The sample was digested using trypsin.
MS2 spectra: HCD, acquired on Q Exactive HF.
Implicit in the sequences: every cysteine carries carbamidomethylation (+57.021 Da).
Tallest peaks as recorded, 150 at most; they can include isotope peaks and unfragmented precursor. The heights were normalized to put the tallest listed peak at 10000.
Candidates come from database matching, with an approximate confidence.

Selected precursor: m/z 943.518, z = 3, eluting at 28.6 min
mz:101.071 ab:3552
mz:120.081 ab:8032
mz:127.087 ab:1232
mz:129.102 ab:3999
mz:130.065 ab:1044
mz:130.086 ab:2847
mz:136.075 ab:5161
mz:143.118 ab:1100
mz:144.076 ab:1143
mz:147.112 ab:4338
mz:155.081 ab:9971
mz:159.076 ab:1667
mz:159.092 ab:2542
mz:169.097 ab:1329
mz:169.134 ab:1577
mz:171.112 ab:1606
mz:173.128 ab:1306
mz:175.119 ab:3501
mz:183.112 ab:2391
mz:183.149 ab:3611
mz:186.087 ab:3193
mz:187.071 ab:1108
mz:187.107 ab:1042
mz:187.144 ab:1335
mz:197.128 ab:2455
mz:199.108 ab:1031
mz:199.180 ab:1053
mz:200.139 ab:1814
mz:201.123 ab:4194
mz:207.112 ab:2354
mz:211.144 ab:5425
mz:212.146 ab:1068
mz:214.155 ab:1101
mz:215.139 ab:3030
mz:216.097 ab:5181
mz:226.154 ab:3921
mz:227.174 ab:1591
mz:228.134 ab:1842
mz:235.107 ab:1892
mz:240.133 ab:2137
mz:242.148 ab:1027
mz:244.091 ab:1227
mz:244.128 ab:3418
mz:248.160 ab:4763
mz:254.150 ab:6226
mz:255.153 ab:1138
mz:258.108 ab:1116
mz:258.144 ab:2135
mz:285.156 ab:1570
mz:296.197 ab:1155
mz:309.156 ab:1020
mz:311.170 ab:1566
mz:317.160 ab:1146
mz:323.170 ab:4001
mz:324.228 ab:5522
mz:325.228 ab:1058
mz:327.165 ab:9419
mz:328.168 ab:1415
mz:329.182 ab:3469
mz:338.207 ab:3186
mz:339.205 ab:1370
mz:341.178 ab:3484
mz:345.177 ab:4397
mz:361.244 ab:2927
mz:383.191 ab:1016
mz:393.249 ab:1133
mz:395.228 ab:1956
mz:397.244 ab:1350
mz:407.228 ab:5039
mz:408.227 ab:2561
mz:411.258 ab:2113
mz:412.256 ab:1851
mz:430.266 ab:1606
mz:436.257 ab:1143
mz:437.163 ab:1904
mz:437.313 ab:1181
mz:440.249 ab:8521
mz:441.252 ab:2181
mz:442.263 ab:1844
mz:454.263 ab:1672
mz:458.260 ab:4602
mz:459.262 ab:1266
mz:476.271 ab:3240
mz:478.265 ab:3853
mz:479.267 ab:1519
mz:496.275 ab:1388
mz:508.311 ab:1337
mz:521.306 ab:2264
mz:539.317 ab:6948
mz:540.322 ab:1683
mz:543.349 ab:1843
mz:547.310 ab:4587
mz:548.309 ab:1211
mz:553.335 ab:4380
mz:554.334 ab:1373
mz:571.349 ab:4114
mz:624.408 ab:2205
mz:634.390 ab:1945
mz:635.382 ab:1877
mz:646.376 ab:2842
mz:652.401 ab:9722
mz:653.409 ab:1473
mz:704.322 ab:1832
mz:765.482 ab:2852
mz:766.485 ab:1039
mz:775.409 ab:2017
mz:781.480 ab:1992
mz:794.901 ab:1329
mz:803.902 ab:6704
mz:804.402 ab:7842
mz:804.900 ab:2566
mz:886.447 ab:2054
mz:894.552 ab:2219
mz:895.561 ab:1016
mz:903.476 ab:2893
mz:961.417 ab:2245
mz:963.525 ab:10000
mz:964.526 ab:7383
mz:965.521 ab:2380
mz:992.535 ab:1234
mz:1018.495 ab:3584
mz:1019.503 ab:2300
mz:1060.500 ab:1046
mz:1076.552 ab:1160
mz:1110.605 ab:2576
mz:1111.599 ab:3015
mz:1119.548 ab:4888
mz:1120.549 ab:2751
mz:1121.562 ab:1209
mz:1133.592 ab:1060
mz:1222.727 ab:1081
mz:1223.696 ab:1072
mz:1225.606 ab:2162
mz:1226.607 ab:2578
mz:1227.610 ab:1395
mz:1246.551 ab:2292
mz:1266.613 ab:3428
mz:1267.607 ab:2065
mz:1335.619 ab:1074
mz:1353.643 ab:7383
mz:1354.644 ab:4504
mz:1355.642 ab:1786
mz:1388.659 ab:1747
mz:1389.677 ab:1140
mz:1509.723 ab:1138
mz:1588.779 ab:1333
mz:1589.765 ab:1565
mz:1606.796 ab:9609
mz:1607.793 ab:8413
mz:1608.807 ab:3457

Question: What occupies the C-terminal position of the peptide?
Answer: It is lysine (K).

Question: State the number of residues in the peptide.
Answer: The peptide is 27 residues long.

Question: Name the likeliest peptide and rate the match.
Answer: {"SGVTILPLLSQIPGVSFTDQEVADLTK": "90%"}

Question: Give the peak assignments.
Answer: 101.071 [Q immonium]; 120.081 [F immonium]; 129.102 [y1-H2O]; 130.086 [y1-NH3]; 147.112 [y1]; 240.133 [internal GVT-H2O]; 244.128 [b3]; 248.160 [y2]; 254.150 [internal PGV]; 255.153 [internal PGV iso1]; 258.144 [internal GVT]; 311.170 [internal LSQ-H2O]; 324.228 [internal ILP]; 325.228 [internal ILP iso1]; 327.165 [b4-H2O]; 328.168 [b4-H2O iso1]; 329.182 [internal LSQ]; 345.177 [b4]; 361.244 [y3]; 411.258 [internal PLLS]; 430.266 [a5]; 437.313 [internal ILPL]; 440.249 [b5-H2O]; 441.252 [b5-H2O iso1]; 442.263 [internal LLSQ]; 458.260 [b5]; 459.262 [b5 iso1]; 476.271 [y4]; 539.317 [internal PLLSQ]; 540.322 [internal PLLSQ iso1]; 543.349 [a6]; 547.310 [y5]; 548.309 [y5 iso1]; 553.335 [b6-H2O]; 554.334 [b6-H2O iso1]; 571.349 [b6]; 646.376 [y6]; 652.401 [internal PLLSQI]; 653.409 [internal PLLSQI iso1]; 775.409 [y7]; 781.480 [b8]; 794.901 [y15-H2O++]; 803.902 [y15++]; 804.402 [y15++ iso1]; 804.900 [y15++ iso2]; 886.447 [y8-NH3]; 894.552 [b9]; 895.561 [b9 iso1]; 903.476 [y8]; 1018.495 [y9]; 1019.503 [y9 iso1]; 1119.548 [y10]; 1120.549 [y10 iso1]; 1121.562 [y10 iso2]; 1222.727 [b12]; 1266.613 [y11]; 1267.607 [y11 iso1]; 1353.643 [y12]; 1354.644 [y12 iso1]; 1355.642 [y12 iso2]; 1509.723 [y14]; 1588.779 [y15-H2O]; 1589.765 [y15-NH3]; 1606.796 [y15]; 1607.793 [y15 iso1]; 1608.807 [y15 iso2]

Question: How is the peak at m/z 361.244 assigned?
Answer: The ion observed at m/z 361.244 is y3. It represents the last 3 residues (LTK), charge 1+.